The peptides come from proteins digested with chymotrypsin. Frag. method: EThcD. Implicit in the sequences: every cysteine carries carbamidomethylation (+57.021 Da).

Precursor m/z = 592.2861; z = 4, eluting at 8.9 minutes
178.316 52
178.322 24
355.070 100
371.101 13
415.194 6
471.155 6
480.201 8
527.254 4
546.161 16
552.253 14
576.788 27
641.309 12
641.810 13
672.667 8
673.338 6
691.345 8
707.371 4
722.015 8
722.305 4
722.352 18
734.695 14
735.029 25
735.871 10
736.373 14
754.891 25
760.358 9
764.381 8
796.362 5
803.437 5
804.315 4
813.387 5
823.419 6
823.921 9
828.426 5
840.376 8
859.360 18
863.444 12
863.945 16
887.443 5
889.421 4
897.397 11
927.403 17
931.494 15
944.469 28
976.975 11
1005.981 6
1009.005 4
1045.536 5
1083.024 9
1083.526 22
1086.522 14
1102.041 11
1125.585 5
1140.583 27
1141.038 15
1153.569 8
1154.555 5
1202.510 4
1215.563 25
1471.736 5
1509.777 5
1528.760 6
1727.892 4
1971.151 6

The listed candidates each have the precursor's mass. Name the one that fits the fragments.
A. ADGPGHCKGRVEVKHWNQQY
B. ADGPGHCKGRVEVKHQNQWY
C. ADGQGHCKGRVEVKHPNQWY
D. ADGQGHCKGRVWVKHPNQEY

ADGPGHCKGRVEVKHQNQWY, choice B. Matches (b, y, c and z ions) = 20 for A, 24 for B, 8 for C and 4 for D.

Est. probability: 99%
Interpreted peaks: 480.201 z3, 722.305 z5, 859.360 z6, 1086.522 z8, 1215.563 z9, 735.871 z11(2+), 764.381 z12(2+), 828.426 z13(2+), 976.975 z15(2+), 722.015 z18(3+), 760.358 z19(3+), 415.194 c5, 552.253 c6, 840.376 c8, 897.397 c9, 527.254 c10(2+), 576.788 c11(2+), 641.309 c12(2+), 754.891 c14(2+), 823.419 c15(2+), 887.443 c16(2+), 944.469 c17(2+), 672.667 c18(3+), 734.695 c19(3+), 1471.736 z11+H, 1528.760 z12+H, 641.810 c12(2+) M+1, 722.352 z18(3+) M+1, 735.029 c19(3+) M+1, 736.373 z11(2+) M+1, 823.921 c15(2+) M+1